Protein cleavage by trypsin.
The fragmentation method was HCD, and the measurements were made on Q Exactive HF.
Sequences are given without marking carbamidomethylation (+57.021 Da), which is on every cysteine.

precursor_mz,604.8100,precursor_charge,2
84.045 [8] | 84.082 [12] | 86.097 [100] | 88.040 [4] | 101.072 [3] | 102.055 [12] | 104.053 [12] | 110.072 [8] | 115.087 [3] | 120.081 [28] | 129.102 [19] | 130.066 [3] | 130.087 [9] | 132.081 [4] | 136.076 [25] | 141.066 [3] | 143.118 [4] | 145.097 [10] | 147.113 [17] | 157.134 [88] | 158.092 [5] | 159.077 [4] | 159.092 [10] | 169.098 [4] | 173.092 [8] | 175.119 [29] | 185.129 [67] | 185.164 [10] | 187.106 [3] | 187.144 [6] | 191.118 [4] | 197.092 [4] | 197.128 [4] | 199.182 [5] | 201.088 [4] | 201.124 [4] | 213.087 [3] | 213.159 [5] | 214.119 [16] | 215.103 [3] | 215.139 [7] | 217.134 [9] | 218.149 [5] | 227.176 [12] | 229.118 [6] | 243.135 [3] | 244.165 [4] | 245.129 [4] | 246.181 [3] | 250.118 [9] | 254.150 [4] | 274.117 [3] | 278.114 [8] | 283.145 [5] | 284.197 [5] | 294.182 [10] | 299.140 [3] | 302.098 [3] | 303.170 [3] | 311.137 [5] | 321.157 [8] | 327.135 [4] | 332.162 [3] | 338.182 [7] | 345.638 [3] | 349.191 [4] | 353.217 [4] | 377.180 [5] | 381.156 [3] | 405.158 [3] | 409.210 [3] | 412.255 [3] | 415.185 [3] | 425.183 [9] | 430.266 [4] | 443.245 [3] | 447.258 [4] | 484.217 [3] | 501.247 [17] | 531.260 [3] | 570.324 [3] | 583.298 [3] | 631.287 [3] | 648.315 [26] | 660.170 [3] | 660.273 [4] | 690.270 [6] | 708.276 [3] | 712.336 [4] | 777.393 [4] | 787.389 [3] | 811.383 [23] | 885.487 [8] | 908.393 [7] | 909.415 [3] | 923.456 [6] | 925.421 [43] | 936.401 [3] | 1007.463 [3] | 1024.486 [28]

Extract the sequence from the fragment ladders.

With m/z 604.8100 and charge 2+, the precursor has a neutral mass of 1207.605 Da.

From a start of water plus a proton (19.018), the y ions read from the C-terminal end:
y1 175.119: +156.101 = R
y2 338.182: +163.063 = Y
y3 501.247: +163.065 = Y
y4 648.315: +147.068 = F
y5 811.383: +163.068 = Y
y6 925.421: +114.038 = N
y7 1024.486: +99.065 = V
Mass difference, last y ion to MH+: 184.13 = a mass that would fit A + L/I

Start at 1.007 (a proton) and follow the b series from the N-terminus:
b2 185.129: +184.122 = a mass that would fit A + L/I
b3 284.197: +99.068 = V

Putting the steps together: [184.122]VNYFYYR. This is not a full sequence.

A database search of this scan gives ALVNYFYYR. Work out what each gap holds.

184.122 = AL (calculated 184.121)
Calculated mass 1207.603 Da; observed 1207.605 Da.

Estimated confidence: 0.99
Identified fragments:
y1	175.119
y2	338.182
y3	501.247
y4	648.315
y5	811.383
y6	925.421
y7	1024.486
b2	185.129
b3	284.197
y1-NH3	158.092
y2-NH3	321.157
y3-NH3	484.217
y4-NH3	631.287
y6-NH3	908.393
y7-NH3	1007.463
a2	157.134
internal LV-CO	185.164
internal LV	213.159
internal VN	214.119
internal NY-CO	250.118
internal NY	278.114
internal YF-CO	283.145
internal YY-CO	299.140
internal YF	311.137
internal YY	327.135
internal VNY	377.180
internal NYF	425.183
imm. L/I	86.097
imm. F	120.081
imm. Y	136.076